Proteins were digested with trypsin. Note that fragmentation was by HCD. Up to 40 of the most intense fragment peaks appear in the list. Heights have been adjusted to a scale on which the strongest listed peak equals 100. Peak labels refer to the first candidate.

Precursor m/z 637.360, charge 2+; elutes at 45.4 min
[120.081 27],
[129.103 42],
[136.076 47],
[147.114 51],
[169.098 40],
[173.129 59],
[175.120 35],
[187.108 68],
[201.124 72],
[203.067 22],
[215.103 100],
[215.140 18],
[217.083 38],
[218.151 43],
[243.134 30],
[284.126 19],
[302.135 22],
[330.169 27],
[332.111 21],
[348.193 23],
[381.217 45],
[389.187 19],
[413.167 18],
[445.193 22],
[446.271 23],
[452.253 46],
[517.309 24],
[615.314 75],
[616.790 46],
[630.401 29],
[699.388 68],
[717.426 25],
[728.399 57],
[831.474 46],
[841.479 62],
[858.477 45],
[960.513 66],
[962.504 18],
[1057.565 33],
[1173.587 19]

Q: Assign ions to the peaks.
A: 175.120 -> y(1) +R, 446.271 -> y(4) +TLG, 630.401 -> y(6) +AI, 717.426 -> y(7) +S, 831.474 -> y(8) +N, 960.513 -> y(9) +E, 201.124 -> b(2) +SL, 173.129 -> a(2)

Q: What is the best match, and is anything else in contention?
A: SLIENSAITLGR (firm)
Looks chimeric with: VDSELIYAYAK (2+), giving 147.114 -> y(1), 215.103 -> b(2), 218.151 -> y(2), 302.135 -> b(3), 381.217 -> y(3), 452.253 -> y(4), 615.314 -> y(5), 728.399 -> y(6), 1057.565 -> y(9)